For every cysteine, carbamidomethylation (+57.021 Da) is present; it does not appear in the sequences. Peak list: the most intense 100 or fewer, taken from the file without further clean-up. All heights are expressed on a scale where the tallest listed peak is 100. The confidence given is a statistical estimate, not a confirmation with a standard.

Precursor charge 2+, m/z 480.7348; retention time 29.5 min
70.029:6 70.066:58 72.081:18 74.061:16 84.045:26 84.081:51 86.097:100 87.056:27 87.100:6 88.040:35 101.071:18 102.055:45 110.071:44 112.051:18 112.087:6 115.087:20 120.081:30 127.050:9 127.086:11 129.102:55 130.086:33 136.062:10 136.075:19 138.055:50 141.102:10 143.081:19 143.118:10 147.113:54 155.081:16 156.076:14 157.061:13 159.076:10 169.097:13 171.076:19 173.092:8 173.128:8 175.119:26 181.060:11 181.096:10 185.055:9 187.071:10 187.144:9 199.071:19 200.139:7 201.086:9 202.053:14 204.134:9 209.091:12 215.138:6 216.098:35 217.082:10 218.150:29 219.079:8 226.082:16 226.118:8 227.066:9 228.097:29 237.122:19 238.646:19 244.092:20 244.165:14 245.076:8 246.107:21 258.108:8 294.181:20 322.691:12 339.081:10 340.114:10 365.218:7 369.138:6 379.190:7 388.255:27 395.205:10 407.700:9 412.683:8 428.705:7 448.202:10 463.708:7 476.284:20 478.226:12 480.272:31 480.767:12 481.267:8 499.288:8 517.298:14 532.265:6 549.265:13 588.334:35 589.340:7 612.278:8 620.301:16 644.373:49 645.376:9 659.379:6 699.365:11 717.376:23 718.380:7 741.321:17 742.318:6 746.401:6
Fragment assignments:
86.097  immonium L/I
129.102  y1-H2O
147.113  y1
84.081  immonium K-NH3
102.055  immonium E
216.098  a2
588.334  y6
130.086  y1-NH3
218.150  y2
388.255  y4
87.056  a1
84.045  immonium E-H2O
717.376  y7
244.092  b2
226.082  b2-H2O
517.298  y5
699.365  y7-H2O
227.066  b2-NH3
499.288  y5-H2O
258.108  internal-AEG
200.139  y2-H2O
589.340  y6 13C
718.380  y7 13C
87.100  immonium L/I 13C
Best match: NEEAEGLAK
Chance of being right: 99%
Mods: none
Calculated mass: 959.4560 Da
Mass error: -1.0 ppm
Share of listed intensity explained: 37%
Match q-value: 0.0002
Protein's organism: Mus musculus
Precursor neutral mass: 959.455 Da

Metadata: Organism: Mus musculus. Digestion was done with trypsin. MS instrument: Q Exactive Plus | fragmentation: HCD.